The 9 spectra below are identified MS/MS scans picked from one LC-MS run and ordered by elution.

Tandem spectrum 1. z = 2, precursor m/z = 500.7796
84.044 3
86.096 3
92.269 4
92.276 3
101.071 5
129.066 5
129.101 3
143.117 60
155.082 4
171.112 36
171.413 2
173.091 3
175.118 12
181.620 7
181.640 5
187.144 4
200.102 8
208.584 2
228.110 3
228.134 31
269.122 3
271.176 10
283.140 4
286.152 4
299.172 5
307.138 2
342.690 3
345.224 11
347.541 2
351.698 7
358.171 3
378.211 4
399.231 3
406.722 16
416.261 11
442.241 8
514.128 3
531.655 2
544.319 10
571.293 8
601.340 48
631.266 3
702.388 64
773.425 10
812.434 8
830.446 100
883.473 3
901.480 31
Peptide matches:
  VAGATGQAGIR (0.99)
Bond coverage: 9 of 10; Residues whose order the peaks leave open: G9-I10
Peak identities: 175.118 y1; 345.224 y3; 416.261 y4; 544.319 y5; 601.340 y6; 702.388 y7; 351.698 y7(2+); 773.425 y8; 830.446 y9; 901.480 y10; 171.112 b2; 228.134 b3; 299.172 b4; 271.176 y2-NH3; 399.231 y4-NH3; 342.690 y7-H2O(2+); 378.211 y8-H2O(2+); 812.434 y9-H2O; 406.722 y9-H2O(2+); 883.473 y10-H2O; 442.241 y10-H2O(2+); 143.117 a2; 129.066 AG internal; 155.082 AT-H2O internal; 173.091 AT internal; 200.102 QA internal; 358.171 ATGQ internal; 84.044 Imm-Q-NH3; 86.096 Imm-L/I; 101.071 Imm-Q

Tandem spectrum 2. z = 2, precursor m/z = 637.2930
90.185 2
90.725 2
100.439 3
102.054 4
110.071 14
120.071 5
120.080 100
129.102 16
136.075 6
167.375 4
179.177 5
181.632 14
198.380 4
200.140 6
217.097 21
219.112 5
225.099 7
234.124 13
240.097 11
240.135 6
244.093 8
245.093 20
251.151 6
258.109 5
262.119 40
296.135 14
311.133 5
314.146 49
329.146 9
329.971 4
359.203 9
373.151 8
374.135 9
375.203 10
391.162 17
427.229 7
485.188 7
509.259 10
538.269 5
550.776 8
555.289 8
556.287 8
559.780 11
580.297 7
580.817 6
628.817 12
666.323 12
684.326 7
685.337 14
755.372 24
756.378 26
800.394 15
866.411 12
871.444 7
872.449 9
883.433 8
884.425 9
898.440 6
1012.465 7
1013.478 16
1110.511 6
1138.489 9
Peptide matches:
  FNEQAEQIHSA (0.99)
Bond coverage: 7 of 10; Residues whose order the peaks leave open: F1-N2, H9-A11
Peak identities: 314.146 y3; 427.229 y4; 555.289 y5; 684.326 y6; 755.372 y7; 883.433 y8; 1012.465 y9; 262.119 b2; 391.162 b3; 296.135 y3-H2O; 538.269 y5-NH3; 666.323 y6-H2O; 866.411 y8-NH3; 245.093 b2-NH3; 373.151 b3-H2O; 374.135 b3-NH3; 234.124 a2; 225.099 HS internal; 240.097 EQ-H2O internal; 244.093 NE internal; 251.151 IH internal; 258.109 EQ internal; 311.133 EQA-H2O internal; 329.146 EQA internal; 102.054 Imm-E; 110.071 Imm-H; 120.080 Imm-F

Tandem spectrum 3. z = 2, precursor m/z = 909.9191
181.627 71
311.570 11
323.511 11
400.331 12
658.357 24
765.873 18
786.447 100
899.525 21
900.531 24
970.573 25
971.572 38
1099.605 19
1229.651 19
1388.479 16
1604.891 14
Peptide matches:
  SSDGDEEEAIPLRSEGK (0.90)
Bond coverage: 4 of 16; Residues whose order the peaks leave open: S1-E7, P11-K17
Peak identities: 786.447 y7; 899.525 y8; 970.573 y9; 1099.605 y10; 900.531 y8+i

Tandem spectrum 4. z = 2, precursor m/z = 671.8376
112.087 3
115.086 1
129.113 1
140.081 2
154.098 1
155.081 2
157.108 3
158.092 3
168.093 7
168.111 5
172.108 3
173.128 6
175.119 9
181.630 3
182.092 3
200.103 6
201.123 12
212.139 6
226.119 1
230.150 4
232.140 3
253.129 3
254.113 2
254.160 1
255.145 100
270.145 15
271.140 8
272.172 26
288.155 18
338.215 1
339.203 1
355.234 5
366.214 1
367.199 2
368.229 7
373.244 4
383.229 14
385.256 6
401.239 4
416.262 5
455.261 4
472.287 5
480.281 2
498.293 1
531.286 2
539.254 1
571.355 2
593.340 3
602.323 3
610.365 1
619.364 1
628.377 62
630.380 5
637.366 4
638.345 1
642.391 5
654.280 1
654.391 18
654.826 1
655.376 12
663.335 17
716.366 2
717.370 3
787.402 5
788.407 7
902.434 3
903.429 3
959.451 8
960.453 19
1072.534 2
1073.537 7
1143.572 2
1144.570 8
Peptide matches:
  QAALGDANADAIGR (0.99)
Bond coverage: 11 of 13; Residues whose order the peaks leave open: Q1-A2, A11-I12
Peak identities: 175.119 y1; 232.140 y2; 416.262 y4; 531.286 y5; 602.323 y6; 716.366 y7; 787.402 y8; 902.434 y9; 959.451 y10; 1072.534 y11; 1143.572 y12; 200.103 b2; 271.140 b3; 157.108 y1-H2O; 158.092 y1-NH3; 182.092 b2-H2O; 253.129 b3-H2O; 254.113 b3-NH3; 366.214 b4-H2O; 367.199 b4-NH3; 172.108 a2; 112.087 Imm-R-NH3; 129.113 Imm-R

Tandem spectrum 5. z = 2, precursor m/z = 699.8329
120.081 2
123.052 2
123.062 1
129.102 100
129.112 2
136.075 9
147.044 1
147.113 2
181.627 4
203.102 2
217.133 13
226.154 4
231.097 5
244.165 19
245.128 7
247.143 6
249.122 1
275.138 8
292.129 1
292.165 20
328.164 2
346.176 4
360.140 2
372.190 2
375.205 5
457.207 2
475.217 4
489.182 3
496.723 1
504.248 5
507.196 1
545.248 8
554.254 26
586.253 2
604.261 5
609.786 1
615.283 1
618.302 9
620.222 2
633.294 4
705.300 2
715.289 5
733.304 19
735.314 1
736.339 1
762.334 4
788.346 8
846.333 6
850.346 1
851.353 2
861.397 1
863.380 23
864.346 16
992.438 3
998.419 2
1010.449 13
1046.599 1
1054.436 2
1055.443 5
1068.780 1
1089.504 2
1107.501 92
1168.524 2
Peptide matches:
  YKPFTEEEMPK (0.99)
Bond coverage: 10 of 10; Residues whose order the peaks leave open: none
Peak identities: 147.113 y1; 244.165 y2; 375.205 y3; 504.248 y4; 633.294 y5; 762.334 y6; 863.380 y7; 1010.449 y8; 1107.501 y9; 554.254 y9(2+); 618.302 y10(2+); 292.165 b2; 129.102 y1-H2O; 226.154 y2-H2O; 615.283 y5-H2O; 992.438 y8-H2O; 496.723 y8-H2O(2+); 545.248 y9-H2O(2+); 609.786 y10-NH3(2+); 275.138 b2-NH3; 372.190 b3-NH3; 203.102 TE-CO internal; 217.133 PF-CO internal; 231.097 TE internal; 245.128 PF internal; 249.122 FT internal; 328.164 PFT-H2O internal; 346.176 PFT internal; 360.140 TEE internal; 475.217 PFTE internal; 489.182 TEEE internal; 604.261 PFTEE internal; 733.304 PFTEEE internal; 120.081 Imm-F; 136.075 Imm-Y

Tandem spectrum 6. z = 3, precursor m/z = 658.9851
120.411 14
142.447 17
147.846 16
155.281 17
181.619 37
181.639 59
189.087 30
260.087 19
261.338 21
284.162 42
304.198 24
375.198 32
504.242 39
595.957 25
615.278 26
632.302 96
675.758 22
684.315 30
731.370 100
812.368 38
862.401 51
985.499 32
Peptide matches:
  STLPKDEVDQMVQEAER (0.90)
Bond coverage: 6 of 16; Residues whose order the peaks leave open: S1-T2, L3-Q10, A15-R17
Peak identities: 375.198 y3; 504.242 y4; 632.302 y5; 731.370 y6; 862.401 y7; 189.087 b2; 615.278 y5-NH3; 284.162 b3-H2O

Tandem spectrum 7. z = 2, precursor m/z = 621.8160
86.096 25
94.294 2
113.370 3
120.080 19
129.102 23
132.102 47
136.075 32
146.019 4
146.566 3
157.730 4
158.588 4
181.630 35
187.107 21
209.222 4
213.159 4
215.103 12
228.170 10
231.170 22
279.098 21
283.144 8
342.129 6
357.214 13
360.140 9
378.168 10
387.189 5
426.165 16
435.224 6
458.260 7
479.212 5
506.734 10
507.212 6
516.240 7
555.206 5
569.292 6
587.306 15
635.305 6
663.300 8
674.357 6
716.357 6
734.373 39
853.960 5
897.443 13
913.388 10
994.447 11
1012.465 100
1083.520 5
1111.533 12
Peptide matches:
  VKETEFYDVL (0.98)
Bond coverage: 8 of 9; Residues whose order the peaks leave open: V1-K2
Peak identities: 132.102 y1; 231.170 y2; 228.170 b2; 357.214 b3; 458.260 b4; 587.306 b5; 734.373 b6; 897.443 b7; 1012.465 b8; 506.734 b8(2+); 1111.533 b9; 213.159 y2-H2O; 569.292 b5-H2O; 716.357 b6-H2O; 994.447 b8-H2O; 187.107 DV-CO internal; 215.103 DV internal; 279.098 YD internal; 342.129 ETE-H2O internal; 360.140 ETE internal; 378.168 TEF internal; 426.165 FYD internal; 507.212 ETEF internal; 555.206 EFYD internal; 86.096 Imm-L/I; 120.080 Imm-F; 136.075 Imm-Y

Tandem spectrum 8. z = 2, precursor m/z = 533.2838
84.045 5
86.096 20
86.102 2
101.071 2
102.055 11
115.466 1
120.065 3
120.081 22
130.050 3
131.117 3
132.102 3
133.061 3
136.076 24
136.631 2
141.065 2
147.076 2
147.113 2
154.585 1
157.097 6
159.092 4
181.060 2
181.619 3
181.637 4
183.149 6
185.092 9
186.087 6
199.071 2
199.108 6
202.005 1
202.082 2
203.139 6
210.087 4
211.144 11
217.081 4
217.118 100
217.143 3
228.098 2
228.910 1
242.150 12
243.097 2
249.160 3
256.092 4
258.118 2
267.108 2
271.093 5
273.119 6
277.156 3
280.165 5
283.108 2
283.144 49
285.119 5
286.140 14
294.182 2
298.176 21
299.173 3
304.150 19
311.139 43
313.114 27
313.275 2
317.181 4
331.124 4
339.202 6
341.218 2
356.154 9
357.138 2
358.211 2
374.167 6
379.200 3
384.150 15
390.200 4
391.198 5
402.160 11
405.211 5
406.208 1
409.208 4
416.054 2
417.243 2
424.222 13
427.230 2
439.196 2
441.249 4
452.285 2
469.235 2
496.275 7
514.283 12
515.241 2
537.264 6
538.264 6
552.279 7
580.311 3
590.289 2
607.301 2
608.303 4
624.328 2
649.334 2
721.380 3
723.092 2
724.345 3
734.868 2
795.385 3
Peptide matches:
  FYIQPLSPT (0.99)
Bond coverage: 7 of 8; Residues whose order the peaks leave open: F1-Y2
Peak identities: 120.065 y1; 217.118 y2; 304.150 y3; 514.283 y5; 311.139 b2; 424.222 b3; 552.279 b4; 649.334 b5; 102.055 y1-H2O; 199.108 y2-H2O; 286.140 y3-H2O; 496.275 y5-H2O; 624.328 y6-H2O; 406.208 b3-H2O; 283.144 a2; 157.097 SP-CO internal; 183.149 PL-CO internal; 185.092 SP internal; 211.144 PL internal; 242.150 IQ internal; 249.160 YI-CO internal; 277.156 YI internal; 280.165 PLS-H2O internal; 298.176 PLS internal; 339.202 IQP internal; 405.211 YIQ internal; 452.285 IQPL internal; 84.045 Imm-Q-NH3; 86.096 Imm-L/I; 101.071 Imm-Q; 120.081 Imm-F; 136.076 Imm-Y

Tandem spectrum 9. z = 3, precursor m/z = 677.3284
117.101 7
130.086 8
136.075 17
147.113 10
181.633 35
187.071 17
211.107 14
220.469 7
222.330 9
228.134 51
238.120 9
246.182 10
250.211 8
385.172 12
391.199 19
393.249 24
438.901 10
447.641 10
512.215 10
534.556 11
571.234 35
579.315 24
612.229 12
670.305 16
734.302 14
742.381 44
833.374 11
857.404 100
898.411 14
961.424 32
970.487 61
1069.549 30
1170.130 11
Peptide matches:
  VQYPGTEGEVLDYGEFVK (0.99)
Bond coverage: 10 of 17; Residues whose order the peaks leave open: V1-Q2, P4-E9, G14-E15
Peak identities: 147.113 y1; 246.182 y2; 393.249 y3; 579.315 y5; 742.381 y6; 857.404 y7; 970.487 y8; 1069.549 y9; 228.134 b2; 391.199 b3; 961.424 b9; 130.086 y1-NH3; 211.107 b2-NH3; 187.071 EG internal; 385.172 PGTE internal; 571.234 PGTEGE internal; 136.075 Imm-Y

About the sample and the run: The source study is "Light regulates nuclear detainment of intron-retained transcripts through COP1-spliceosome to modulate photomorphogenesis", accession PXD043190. Organism: Arabidopsis thaliana. Conditions of this sample: genotype: DCS1 overexpression (YFP tag); treatment: immunoprecipitation bait DCS1 (YFP tag). Proteins were cut into peptides with trypsin. Setup: Orbitrap Fusion, HCD.